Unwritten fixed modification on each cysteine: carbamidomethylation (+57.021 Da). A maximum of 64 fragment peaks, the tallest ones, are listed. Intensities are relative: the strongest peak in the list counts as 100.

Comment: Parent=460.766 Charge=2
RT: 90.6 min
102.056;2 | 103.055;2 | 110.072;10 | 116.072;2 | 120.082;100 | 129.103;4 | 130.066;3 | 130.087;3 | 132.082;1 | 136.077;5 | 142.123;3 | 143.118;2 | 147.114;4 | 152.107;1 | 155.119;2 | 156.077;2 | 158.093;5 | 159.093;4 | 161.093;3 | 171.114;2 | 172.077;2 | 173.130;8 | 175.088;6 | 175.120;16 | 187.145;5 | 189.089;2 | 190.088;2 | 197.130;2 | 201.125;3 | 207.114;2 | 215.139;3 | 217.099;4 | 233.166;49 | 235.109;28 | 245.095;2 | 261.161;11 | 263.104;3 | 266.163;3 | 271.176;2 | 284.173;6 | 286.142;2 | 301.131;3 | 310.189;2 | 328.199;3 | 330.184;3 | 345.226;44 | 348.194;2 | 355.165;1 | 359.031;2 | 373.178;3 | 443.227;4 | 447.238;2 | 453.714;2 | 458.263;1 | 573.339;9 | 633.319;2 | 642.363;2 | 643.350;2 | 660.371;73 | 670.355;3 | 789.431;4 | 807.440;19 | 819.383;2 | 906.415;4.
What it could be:
#1 LFSIDGIR (0.99)
Chemical formula: C42H69N11O12; Monoisotopic mass: 919.5127 Da; Backbone bonds with an ion: 5 of 7; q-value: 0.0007; From protein: Scaffold protein Nfu/NifU N-terminal domain-containing protein (CAALFM_CR07670WA, Q59N44); Residues: 77-84; Taxon: Candida albicans
Fragment matches: 175.12 = y1, 345.23 = y3, 573.34 = y5, 660.37 = y6, 807.44 = y7, 261.16 = b2, 348.19 = b3, 158.09 = y1-NH3, 271.18 = y2-NH3, 328.20 = y3-NH3, 443.23 = y4-NH3, 642.36 = y6-H2O, 643.35 = y6-NH3, 789.43 = y7-H2O, 330.18 = b3-H2O, 233.17 = a2, 143.12 = internal GI-CO, 171.11 = internal GI, 173.13 = internal SI-CO, 201.13 = internal SI, 207.11 = internal FS-CO, 217.10 = internal FS-H2O, 235.11 = internal FS, 286.14 = internal IDG, 120.08 = immonium F
Further peaks fit a co-eluting peptide: DFLTSGEWYHK (3+), giving 147.11 = y1, 263.10 = b2, 284.17 = y2, 447.24 = y3, 633.32 = y4, 819.38 = y6, 906.42 = y7

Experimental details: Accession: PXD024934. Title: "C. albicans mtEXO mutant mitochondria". Material from Candida albicans was analysed. Sample conditions: material: isolated mitochondria; extract: FASP trypsin digest. The peptides come from proteins digested with trypsin. Acquired on LTQ Orbitrap Elite with HCD.